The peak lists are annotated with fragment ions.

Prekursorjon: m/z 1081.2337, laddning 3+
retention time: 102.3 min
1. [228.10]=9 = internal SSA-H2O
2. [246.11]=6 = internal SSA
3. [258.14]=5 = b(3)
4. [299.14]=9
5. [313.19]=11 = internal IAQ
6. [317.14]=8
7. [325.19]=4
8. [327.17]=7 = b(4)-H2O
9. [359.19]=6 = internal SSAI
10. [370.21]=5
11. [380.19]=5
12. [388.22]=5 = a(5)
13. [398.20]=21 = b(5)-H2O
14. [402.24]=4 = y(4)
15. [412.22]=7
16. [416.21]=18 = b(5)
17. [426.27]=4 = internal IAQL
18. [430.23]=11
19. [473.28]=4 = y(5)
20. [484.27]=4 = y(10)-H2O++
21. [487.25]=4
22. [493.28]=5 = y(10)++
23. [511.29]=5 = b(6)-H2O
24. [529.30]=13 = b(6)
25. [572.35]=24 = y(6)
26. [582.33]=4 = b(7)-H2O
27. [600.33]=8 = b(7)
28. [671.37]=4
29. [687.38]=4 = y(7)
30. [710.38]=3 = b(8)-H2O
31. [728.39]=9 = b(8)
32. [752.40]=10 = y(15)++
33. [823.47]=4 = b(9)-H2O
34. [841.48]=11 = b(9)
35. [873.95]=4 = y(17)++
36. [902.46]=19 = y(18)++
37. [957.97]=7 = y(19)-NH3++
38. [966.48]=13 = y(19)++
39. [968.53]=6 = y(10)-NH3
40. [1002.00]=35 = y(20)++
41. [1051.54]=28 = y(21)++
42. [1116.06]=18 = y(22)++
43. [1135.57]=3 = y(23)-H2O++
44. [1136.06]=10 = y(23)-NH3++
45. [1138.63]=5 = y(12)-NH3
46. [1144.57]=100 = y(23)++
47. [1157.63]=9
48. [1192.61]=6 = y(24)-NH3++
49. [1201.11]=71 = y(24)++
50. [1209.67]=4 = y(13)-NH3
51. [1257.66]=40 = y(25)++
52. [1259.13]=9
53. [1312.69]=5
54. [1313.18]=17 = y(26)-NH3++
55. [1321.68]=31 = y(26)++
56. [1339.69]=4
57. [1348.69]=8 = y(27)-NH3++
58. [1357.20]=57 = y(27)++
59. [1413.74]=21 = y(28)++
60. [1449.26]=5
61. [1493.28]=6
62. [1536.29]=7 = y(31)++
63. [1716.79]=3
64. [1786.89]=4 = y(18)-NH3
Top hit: AVSSAIAQLLGEVAQGNENYAGIAARDVAGGLR
Est. probability: 99%
Mass error: -1.8 ppm | Share of listed intensity explained: 88% | Cleavages seen: 20 of 32 | Source protein: Talin-1 (TLN1, Q9Y490) | Organism: Homo sapiens | Precursor neutral mass: 3240.679 Da | Residues whose order the peaks leave open: A1-V2, S4-A5, N17-E18, N19-I23, A24-R26, G30-R33

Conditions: The sample material stems from Homo sapiens. Experimental condition: clinical group: rheumatoid arthritis; material: CD14+ monocytes; method: LC-MS/MS Q Exactive. Proteins were digested with trypsin. Which fragmentation method? HCD.